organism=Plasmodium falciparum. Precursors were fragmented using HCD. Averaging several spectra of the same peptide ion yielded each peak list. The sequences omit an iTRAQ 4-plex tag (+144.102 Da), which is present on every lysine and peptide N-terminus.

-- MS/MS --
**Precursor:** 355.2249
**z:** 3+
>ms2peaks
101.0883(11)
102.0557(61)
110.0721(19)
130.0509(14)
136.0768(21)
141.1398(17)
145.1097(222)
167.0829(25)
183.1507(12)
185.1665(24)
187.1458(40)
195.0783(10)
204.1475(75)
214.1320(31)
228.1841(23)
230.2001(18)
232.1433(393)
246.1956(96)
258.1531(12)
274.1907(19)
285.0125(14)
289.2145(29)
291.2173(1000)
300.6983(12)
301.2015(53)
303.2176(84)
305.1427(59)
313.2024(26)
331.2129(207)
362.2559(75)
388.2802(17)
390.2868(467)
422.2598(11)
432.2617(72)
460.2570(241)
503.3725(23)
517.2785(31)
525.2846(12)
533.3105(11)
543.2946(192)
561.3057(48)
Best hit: SVETLVK, 99%
Mods: only the fixed ones; Formula: C42[13C]6H86N10[15N]2O14; Intensity explained: 82%; Stretches of unproven order: none
Annotated peaks:
- 291.2173: y1
- 390.2868: y2
- 232.1433: b1
- 460.2570: b3
- 145.1097: cleaved tag
- 331.2129: b2
- 543.2946: b4-H2O
- 303.2176: a2
- 204.1475: a1
- 432.2617: a3
- 102.0557: immonium E
- 561.3057: b4
- 313.2024: b2-H2O
- 503.3725: y3
- 274.1907: y1-NH3
- 533.3105: a4